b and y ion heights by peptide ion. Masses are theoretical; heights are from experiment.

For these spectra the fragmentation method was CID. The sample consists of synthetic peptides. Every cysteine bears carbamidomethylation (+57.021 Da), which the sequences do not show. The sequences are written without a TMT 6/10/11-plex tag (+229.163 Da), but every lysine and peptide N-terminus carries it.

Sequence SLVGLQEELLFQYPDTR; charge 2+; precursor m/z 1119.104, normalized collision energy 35
317.202(3%) = b1
430.286(41%) = b2
488.246(19%) = y4
529.355(34%) = b3
586.376(31%) = b4
651.310(34%) = y5
699.460(31%) = b5
705.849(3%) = y11++
779.368(16%) = y6
826.420(3%) = y13++
827.519(34%) = b6
904.465(9%) = y15++
926.437(69%) = y7
956.561(44%) = b7
961.007(6%) = y16++
1039.521(41%) = y8
1085.604(62%) = b8
1152.605(34%) = y9
1198.688(59%) = b9
1281.647(53%) = y10
1311.772(97%) = b10
1410.690(41%) = y11
1458.841(62%) = b11
1538.749(44%) = y12
1586.899(69%) = b12
1651.833(12%) = y13
1708.854(100%) = y14
1749.962(50%) = b13
1807.922(34%) = y15
1921.007(9%) = y16
1962.042(100%) = b15

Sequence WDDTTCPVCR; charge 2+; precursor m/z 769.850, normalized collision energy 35
335.150(2%) = y2
416.250(8%) = b1
434.218(2%) = y3
531.271(50%) = y4
646.303(90%) = b3
691.301(7%) = y5
747.351(25%) = b4
792.349(7%) = y6
848.399(7%) = b5
893.397(100%) = y7
1008.429(69%) = b6
1105.482(3%) = b7
1123.451(19%) = y9
1204.551(12%) = b8
1364.581(7%) = b9

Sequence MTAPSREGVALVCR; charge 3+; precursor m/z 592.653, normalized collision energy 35
175.119(10%) = y1
274.155(1%) = y4++
335.150(5%) = y2
359.207(5%) = y6++
361.211(10%) = b1
434.218(15%) = y3
437.244(22%) = b6++
452.239(4%) = y8++
462.258(10%) = b2
501.766(12%) = b7++
530.276(15%) = b8++
533.295(42%) = b3
547.302(25%) = y4
573.806(27%) = y10++
579.811(23%) = b9++
615.329(48%) = b10++
618.339(48%) = y5
622.332(12%) = y11++
630.348(7%) = b4
657.851(40%) = y12++
671.871(100%) = b11++
708.375(55%) = y13++
717.408(22%) = y6
721.405(74%) = b12++
774.429(67%) = y7
801.421(88%) = b13++
903.472(32%) = y8
1059.573(1%) = y9
1229.651(1%) = b10

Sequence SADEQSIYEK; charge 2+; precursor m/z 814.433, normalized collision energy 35
317.202(7%) = b1
376.276(33%) = y1
388.239(10%) = b2
503.266(100%) = b3
505.318(18%) = y2
632.309(25%) = b4
668.382(48%) = y3
760.367(23%) = b5
781.466(33%) = y4
847.399(17%) = b6
868.498(28%) = y5
960.484(22%) = b7
996.556(20%) = y6
1123.547(17%) = b8
1125.599(82%) = y7
1240.626(13%) = y8
1252.589(27%) = b9
1311.663(11%) = y9

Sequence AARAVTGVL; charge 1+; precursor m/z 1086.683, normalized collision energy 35
301.207(1%) = b1
372.244(8%) = b2
389.239(3%) = y4
488.308(1%) = y5
528.346(32%) = b3
599.383(11%) = b4
698.451(16%) = b5
715.446(8%) = y7
786.483(11%) = y8
799.499(7%) = b6
856.520(22%) = b7
955.589(100%) = b8

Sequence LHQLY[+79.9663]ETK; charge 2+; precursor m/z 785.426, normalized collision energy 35
343.254(34%) = b1
361.232(4%) = b4++
376.276(63%) = y1
425.201(1%) = y4++
477.323(17%) = y2
480.313(16%) = b2
481.743(2%) = y5++
547.268(6%) = b6++
597.792(4%) = b7++
606.366(9%) = y3
608.372(25%) = b3
614.302(20%) = y7++
721.456(100%) = b4
849.396(15%) = y4
962.480(23%) = y5
964.485(18%) = b5
1090.538(3%) = y6
1093.528(16%) = b6
1194.576(24%) = b7
1227.597(31%) = y7

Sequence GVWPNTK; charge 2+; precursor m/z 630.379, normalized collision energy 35
287.192(18%) = b1
344.713(86%) = y4++
376.276(15%) = y1
386.260(43%) = b2
477.323(9%) = y2
572.339(62%) = b3
591.366(9%) = y3
688.419(100%) = y4
783.435(6%) = b5
874.498(46%) = y5
884.483(5%) = b6
973.567(3%) = y6

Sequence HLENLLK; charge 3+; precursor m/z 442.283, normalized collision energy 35
245.184(4%) = y2++
301.726(2%) = y3++
305.182(5%) = b3++
358.747(3%) = y4++
362.203(69%) = b4++
367.229(3%) = b1
376.276(79%) = y1
418.745(100%) = b5++
423.268(2%) = y5++
475.287(32%) = b6++
480.313(4%) = b2
489.360(78%) = y2
602.444(5%) = y3
609.356(8%) = b3
716.487(2%) = y4
723.399(11%) = b4
836.483(7%) = b5

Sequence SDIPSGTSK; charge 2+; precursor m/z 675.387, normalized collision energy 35
317.202(4%) = b1
376.276(8%) = y1
403.234(1%) = y6++
432.229(93%) = b2
463.308(5%) = y2
517.290(5%) = y8++
545.313(56%) = b3
564.355(3%) = y3
621.377(7%) = y4
642.366(4%) = b4
708.409(6%) = y5
729.398(3%) = b5
786.419(2%) = b6
805.462(100%) = y6
887.467(2%) = b7
918.546(49%) = y7
974.499(3%) = b8
1033.573(5%) = y8

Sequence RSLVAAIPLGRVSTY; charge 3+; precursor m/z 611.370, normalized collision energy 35
283.129(1%) = y2
343.232(3%) = b4++
370.161(1%) = y3
378.750(15%) = b5++
414.269(81%) = b6++
446.748(27%) = y8++
470.811(100%) = b7++
503.290(2%) = y9++
519.337(4%) = b8++
575.879(4%) = b9++
682.352(19%) = y6
685.456(2%) = b4
723.919(1%) = y14++
731.975(1%) = b12++
756.493(5%) = b5
775.491(2%) = b13++
795.436(12%) = y7
826.014(1%) = b14++
827.530(39%) = b6
892.489(91%) = y8
940.614(28%) = b7
1005.573(2%) = y9
1076.610(1%) = y10

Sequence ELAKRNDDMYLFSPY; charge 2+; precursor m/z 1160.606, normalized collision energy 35
359.213(2%) = b1
366.166(2%) = y3
472.297(2%) = b2
543.334(2%) = b3
643.385(36%) = b7++
700.899(63%) = b8++
766.419(14%) = b9++
847.950(46%) = b10++
900.592(5%) = b4
904.492(81%) = b11++
920.422(2%) = y7
924.961(1%) = y13++
978.027(100%) = b12++
981.503(11%) = y14++
1021.543(84%) = b13++
1056.693(4%) = b5
1070.069(7%) = b14++
1170.736(2%) = b6
1285.763(35%) = b7
1400.790(34%) = b8
1420.620(3%) = y11
1531.830(4%) = b9
1694.894(4%) = b10
1777.878(1%) = y12
1807.978(4%) = b11
1848.915(1%) = y13
1955.046(5%) = b12
1961.999(1%) = y14

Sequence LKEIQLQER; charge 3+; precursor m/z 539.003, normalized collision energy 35
175.119(19%) = y1
304.162(2%) = y2
337.185(7%) = y5++
343.254(9%) = b1
350.760(11%) = b2++
415.281(100%) = b3++
432.220(4%) = y3
458.248(11%) = y7++
471.823(48%) = b4++
545.304(7%) = y4
592.394(57%) = b6++
636.877(24%) = y8++
656.424(89%) = b7++
673.363(20%) = y5
700.512(2%) = b2
720.945(83%) = b8++
786.447(26%) = y6
829.555(2%) = b3
915.489(9%) = y7
942.639(4%) = b4
1070.697(2%) = b5
1183.781(2%) = b6

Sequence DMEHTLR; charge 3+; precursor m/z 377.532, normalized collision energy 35
175.119(16%) = y1
263.658(57%) = y4++
288.203(22%) = y2
328.180(2%) = y5++
345.197(100%) = b1
389.251(98%) = y3
393.700(46%) = y6++
422.197(20%) = b5++
476.238(46%) = b2
478.739(16%) = b6++
526.310(27%) = y4
605.280(87%) = b3
655.352(3%) = y5

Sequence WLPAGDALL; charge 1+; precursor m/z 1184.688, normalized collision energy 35
416.250(22%) = b1
529.334(56%) = b2
626.386(1%) = b3
656.361(22%) = y7
697.423(11%) = b4
754.445(6%) = b5
769.445(15%) = y8
869.472(100%) = b6
940.509(45%) = b7
1053.593(79%) = b8